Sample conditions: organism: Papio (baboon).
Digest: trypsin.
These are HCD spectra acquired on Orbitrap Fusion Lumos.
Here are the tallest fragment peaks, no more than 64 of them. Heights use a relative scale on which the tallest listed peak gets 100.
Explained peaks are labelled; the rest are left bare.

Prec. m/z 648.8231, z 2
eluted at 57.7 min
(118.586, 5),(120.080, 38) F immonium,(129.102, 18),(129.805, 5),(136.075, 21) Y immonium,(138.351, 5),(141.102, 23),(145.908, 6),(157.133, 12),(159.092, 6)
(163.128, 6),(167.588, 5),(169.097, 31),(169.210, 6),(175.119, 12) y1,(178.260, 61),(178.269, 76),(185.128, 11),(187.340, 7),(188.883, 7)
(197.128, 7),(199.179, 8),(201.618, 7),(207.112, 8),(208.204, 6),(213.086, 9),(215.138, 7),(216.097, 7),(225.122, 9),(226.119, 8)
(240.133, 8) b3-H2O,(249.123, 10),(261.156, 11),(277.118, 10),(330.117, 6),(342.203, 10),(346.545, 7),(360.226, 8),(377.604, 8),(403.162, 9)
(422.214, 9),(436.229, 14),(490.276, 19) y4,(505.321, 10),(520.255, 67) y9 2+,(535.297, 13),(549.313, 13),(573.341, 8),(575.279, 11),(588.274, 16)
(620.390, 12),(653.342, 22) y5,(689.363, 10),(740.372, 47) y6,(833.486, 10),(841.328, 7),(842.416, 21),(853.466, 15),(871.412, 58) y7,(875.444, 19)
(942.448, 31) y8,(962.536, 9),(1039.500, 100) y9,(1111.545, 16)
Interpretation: GSIPAMSYAPFR
Conf.: 99%
Modifications: none; Calculated mass: 1295.6332 Da; Precursor mass error: -1.2 ppm; Matched intensity: 39%; Bond coverage: 7 of 11; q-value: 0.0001; Observed mass: 1295.632 Da